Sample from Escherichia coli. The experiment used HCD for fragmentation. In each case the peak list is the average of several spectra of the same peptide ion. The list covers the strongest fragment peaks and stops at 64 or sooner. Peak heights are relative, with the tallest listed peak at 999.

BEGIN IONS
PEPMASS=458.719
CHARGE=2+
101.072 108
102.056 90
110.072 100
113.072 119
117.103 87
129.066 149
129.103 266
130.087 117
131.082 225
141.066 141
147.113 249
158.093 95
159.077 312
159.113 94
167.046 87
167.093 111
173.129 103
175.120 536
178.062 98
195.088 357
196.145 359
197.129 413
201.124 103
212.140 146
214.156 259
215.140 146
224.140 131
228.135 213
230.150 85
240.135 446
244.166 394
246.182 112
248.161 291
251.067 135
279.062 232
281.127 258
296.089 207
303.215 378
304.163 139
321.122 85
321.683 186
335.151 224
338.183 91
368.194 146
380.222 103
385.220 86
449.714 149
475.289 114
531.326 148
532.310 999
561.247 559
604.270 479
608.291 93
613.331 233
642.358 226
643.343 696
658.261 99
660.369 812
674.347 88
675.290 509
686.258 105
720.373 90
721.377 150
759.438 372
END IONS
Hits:
  QINPEC(cam)R (almost certain)
Mods: carbamidomethylation on C6; Monoisotopic mass: 915.4233 Da; Matched intensity: 21%; Backbone bonds with an ion: 4 of 6; Source protein: tRNA threonylcarbamoyladenosine dehydratase (tcdA, Q46927); Position in protein: 95-101; Organism: Escherichia coli
Marked peaks: 101.072 (a1), 102.056 (immonium E), 158.093 (y1-NH3), 175.120 (y1), 214.156 (a2), 224.140 (b2-H2O), 281.127 (y4++), 335.151 (y2), 338.183 (b3-H2O), 449.714 (p-H2O++), 561.247 (y4), 658.261 (y5-NH3), 675.290 (y5)